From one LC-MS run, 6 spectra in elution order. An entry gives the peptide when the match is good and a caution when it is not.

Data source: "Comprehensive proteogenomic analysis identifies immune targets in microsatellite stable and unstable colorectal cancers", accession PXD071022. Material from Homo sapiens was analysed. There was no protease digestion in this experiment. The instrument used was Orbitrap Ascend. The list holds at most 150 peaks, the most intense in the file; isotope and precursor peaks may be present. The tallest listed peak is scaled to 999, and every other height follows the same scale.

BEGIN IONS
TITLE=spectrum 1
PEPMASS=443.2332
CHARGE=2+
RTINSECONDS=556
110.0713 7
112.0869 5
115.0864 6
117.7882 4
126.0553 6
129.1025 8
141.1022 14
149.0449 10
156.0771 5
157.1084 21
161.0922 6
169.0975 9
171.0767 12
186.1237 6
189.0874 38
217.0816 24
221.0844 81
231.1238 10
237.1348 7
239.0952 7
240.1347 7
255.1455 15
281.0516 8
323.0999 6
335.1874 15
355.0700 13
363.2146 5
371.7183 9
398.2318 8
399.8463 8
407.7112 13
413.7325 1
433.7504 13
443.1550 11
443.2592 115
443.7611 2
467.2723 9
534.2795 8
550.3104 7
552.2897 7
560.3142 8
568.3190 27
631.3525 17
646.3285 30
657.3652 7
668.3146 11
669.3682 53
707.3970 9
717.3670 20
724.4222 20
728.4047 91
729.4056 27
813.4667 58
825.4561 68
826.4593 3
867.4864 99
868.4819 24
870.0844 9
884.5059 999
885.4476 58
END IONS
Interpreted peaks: -
Candidate: no confident match

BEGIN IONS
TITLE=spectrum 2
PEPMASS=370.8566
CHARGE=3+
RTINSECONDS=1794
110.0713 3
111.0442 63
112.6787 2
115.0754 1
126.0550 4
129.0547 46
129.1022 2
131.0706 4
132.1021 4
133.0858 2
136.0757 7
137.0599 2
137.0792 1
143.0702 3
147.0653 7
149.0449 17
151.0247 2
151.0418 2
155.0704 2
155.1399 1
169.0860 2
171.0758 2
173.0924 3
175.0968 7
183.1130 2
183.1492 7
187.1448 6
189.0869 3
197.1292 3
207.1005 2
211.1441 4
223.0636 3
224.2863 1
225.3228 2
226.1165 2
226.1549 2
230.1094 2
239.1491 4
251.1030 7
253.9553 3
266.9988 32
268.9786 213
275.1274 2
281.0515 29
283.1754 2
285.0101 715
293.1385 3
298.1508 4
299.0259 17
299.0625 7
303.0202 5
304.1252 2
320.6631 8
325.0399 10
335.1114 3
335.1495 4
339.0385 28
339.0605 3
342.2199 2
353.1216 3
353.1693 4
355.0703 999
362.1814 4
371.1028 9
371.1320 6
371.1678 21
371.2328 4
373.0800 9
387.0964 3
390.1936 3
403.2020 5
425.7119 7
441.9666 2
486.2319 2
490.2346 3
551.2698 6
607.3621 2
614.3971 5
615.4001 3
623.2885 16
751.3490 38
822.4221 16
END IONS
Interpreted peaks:
- 132.1021: y_1
- 486.2319: b_4
- 623.2885: b_5
- 751.3490: b_6
- 425.7119: b_7++
- 490.2346: b_8++
- 173.0924: a_2
- 110.0713: Imm-H
Candidate: AEERHQVEI
Confidence: 65%

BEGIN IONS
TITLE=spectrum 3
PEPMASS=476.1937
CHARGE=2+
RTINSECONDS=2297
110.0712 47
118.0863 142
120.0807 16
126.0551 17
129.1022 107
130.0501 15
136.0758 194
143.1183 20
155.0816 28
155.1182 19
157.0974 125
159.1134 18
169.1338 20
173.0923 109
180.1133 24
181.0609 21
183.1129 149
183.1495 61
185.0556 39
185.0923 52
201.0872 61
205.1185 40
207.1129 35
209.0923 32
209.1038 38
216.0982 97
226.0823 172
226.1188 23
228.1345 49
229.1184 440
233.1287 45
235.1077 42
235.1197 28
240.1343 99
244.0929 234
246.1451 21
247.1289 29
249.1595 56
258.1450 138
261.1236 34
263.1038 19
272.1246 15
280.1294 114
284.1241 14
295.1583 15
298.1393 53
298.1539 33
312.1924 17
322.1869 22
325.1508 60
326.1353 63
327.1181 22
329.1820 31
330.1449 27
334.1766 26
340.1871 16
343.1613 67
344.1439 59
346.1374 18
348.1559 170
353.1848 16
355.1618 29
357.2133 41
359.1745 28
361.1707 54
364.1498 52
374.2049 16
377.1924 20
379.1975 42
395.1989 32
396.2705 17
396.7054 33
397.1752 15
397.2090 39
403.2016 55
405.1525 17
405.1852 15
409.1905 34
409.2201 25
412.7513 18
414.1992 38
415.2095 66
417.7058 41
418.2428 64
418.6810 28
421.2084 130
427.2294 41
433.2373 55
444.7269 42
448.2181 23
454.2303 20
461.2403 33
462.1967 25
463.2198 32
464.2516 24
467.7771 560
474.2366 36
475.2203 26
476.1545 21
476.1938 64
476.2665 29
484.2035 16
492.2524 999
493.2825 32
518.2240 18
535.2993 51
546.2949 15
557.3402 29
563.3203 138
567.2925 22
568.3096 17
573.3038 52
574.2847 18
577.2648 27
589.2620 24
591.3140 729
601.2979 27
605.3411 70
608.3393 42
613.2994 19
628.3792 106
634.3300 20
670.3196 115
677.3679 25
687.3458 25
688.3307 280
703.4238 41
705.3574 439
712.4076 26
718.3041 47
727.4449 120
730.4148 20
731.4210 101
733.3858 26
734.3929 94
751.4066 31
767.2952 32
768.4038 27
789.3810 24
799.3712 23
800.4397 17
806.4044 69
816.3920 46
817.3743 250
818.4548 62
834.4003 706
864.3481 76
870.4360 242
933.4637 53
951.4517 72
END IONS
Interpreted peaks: -
Candidate: no peptide assigned
Part of the spectrum fits: KEYAVNEV, 2+, precursor 476.24. Ions: y_1 118.0863, y_2 247.1289, b_2 258.1450, y_3 361.1707, b_3 421.2084, b_5 591.3140, b_6 705.3574, b_7 834.4003

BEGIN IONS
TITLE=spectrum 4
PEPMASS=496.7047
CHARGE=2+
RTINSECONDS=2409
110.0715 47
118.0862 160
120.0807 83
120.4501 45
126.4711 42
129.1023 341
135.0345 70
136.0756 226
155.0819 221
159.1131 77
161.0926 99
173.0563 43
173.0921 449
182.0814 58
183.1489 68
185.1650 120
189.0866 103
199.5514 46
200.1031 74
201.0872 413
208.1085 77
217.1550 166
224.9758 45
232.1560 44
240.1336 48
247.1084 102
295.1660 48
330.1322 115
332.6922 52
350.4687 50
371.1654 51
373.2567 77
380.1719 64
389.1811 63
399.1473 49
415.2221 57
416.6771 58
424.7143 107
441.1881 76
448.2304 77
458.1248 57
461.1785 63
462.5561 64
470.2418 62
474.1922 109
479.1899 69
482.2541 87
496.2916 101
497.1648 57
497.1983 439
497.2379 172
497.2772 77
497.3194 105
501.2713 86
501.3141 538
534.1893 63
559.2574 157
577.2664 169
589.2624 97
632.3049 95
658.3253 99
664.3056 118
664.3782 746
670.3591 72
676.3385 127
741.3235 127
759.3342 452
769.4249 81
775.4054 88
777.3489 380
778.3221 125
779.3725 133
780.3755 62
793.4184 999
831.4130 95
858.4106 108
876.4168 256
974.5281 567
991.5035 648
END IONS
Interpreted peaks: -
Candidate: unknown
Part of the spectrum fits: AEEYGARVV, 2+, precursor 497.25. Ions: y_1 118.0862, b_2 201.0872, y_2 217.1550, b_3 330.1322, y_3 373.2567, y_5 501.3141, y_6 664.3782, b_7 777.3489, y_7 793.4184, b_8 876.4168

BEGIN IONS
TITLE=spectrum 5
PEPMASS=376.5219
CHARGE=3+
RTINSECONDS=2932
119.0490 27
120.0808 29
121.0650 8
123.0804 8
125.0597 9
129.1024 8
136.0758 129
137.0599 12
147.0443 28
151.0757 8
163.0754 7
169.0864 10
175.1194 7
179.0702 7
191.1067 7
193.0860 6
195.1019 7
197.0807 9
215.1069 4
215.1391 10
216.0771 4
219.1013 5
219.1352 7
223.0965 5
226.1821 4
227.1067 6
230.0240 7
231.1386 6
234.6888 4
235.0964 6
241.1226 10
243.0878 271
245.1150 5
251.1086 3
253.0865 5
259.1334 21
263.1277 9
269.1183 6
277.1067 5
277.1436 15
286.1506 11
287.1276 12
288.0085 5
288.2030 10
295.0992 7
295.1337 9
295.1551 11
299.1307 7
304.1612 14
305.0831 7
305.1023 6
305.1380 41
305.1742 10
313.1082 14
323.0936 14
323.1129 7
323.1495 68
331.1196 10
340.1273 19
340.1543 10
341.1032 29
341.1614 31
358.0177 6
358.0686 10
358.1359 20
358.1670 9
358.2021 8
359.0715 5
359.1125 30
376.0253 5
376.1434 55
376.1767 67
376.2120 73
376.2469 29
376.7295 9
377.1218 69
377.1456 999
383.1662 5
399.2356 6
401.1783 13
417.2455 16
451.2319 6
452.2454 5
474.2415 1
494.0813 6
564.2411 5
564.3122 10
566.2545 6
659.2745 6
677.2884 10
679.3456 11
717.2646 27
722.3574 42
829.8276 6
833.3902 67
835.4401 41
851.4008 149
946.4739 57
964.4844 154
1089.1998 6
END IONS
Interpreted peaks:
- 288.2030: y_2
- 417.2455: y_3
- 564.3122: y_4
- 679.3456: y_5
- 835.4401: y_6
- 964.4844: y_7
- 564.2411: b_4
- 399.2356: y_3-H2O
- 946.4739: y_7-H2O
- 383.1662: int(ERD-H2O)
- 401.1783: int(ERD)
- 120.0808: Imm-F
- 136.0758: Imm-Y
Candidate: YERDFERI
Confidence: 98%
PTMs: none
Chemical formula: C50H74N14O16
Precursor mass error: +2.8 ppm
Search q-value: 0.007
Taxon: Homo sapiens
Order not shown by the fragments: R7-I8

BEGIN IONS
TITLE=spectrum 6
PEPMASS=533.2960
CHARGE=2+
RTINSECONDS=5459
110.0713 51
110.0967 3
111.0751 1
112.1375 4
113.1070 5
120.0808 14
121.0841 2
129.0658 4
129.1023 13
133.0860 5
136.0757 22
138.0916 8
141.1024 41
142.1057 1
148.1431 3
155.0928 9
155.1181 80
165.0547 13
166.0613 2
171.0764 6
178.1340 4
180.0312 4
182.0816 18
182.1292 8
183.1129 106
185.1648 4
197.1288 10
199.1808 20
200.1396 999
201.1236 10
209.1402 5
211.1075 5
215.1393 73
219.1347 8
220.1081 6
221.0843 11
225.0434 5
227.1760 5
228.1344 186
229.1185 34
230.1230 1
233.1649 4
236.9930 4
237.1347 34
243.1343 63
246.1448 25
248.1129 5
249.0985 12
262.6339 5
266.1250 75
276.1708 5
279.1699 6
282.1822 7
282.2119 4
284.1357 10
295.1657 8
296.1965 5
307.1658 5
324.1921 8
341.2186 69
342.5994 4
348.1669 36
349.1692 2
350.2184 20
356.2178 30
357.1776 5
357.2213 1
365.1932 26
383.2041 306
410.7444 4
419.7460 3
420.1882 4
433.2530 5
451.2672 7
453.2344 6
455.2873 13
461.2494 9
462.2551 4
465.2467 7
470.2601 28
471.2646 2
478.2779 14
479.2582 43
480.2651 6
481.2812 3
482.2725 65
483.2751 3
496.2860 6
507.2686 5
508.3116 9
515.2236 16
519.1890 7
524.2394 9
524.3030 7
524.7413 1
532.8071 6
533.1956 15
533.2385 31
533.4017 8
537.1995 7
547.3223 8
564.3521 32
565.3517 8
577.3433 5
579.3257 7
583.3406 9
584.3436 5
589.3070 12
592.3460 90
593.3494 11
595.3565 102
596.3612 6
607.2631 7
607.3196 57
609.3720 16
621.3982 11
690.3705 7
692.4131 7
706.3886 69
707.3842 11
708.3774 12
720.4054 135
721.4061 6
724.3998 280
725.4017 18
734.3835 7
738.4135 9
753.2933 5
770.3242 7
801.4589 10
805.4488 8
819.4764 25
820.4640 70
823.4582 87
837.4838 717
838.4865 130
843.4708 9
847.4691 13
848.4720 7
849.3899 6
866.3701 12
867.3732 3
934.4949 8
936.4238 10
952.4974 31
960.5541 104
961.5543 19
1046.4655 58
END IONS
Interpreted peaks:
- 219.1347: y_2
- 595.3565: y_5
- 724.3998: y_6
- 837.4838: y_7
- 229.1185: b_2
- 847.4691: b_7
- 960.5541: b_8
- 577.3433: y_5-H2O
- 706.3886: y_6-H2O
- 819.4764: y_7-H2O
- 820.4640: y_7-NH3
- 201.1236: a_2
- 524.3030: p-H2O++
- 120.0808: Imm-F
- 121.0841: Imm-F isotope
- 230.1230: b_2 isotope
- 596.3612: y_5 isotope
- 725.4017: y_6 isotope
- 838.4865: y_7 isotope
- 848.4720: b_7 isotope
- 961.5543: b_8 isotope
Candidate: DLIEFKTLS
Confidence: 85%
PTMs: none
Chemical formula: C49H80N10O16
Precursor mass error: +1.9 ppm
Order not shown by the fragments: D1-L2, F5-T7